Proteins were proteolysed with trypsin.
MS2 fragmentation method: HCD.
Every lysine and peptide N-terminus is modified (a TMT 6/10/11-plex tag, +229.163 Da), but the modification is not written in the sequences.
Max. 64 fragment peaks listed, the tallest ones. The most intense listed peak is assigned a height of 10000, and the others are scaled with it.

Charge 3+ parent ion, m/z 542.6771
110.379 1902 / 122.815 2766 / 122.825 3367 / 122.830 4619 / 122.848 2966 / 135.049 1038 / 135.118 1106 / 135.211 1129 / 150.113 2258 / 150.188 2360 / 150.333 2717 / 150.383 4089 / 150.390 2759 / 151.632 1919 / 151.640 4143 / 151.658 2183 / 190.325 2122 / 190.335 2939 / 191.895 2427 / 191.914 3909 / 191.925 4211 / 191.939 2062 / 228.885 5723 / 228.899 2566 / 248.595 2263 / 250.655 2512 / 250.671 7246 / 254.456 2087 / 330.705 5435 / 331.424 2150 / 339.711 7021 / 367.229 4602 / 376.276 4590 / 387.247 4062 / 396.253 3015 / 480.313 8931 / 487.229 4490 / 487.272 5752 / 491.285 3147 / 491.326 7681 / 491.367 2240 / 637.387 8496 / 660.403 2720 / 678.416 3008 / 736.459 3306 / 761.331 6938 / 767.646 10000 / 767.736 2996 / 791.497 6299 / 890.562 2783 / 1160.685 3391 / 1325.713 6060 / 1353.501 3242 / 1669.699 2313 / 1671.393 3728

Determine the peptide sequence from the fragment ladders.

The 3+ precursor at m/z 542.6771 corresponds to a neutral mass of 1625.009 Da.

y-ion ladder, read starting at the C-terminus, from H2O plus a proton (19.018):
y1 376.276: +357.258 = K(+229.16)
y3 637.387: +261.111 = a gap, perhaps F + N
y4 736.459: +99.072 = V
Mass difference, last y ion to MH+: 889.56 = a stretch that the mass alone does not identify

The b series is read from the N-terminus and starts from a proton (1.007):
b1 367.229: +366.222 = H with the terminal +229.16
b2 480.313: +113.084 = L/I
b4 678.416: +198.103 = a gap, perhaps P + T
b5 791.497: +113.081 = L/I
b6 890.562: +99.065 = V

What the steps support is HL<198.103>LVV<261.111>K; they leave the rest open. Mass does not tell L from I, so L stands for either.

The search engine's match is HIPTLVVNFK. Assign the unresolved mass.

PT accounts for the 198.103 gap (calc. 198.100).
NF accounts for the 261.111 gap (calc. 261.111).
Calculated mass 1625.007 Da; observed 1625.009 Da.

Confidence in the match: secure, 99%
Peak labels: 330.705: b4-H2O++ | 339.711: b4++ | 367.229: b1 | 376.276: y1 | 387.247: b5-H2O++ | 396.253: b5++ | 480.313: b2 | 637.387: y3 | 660.403: b4-H2O | 678.416: b4 | 736.459: y4 | 791.497: b5 | 890.562: b6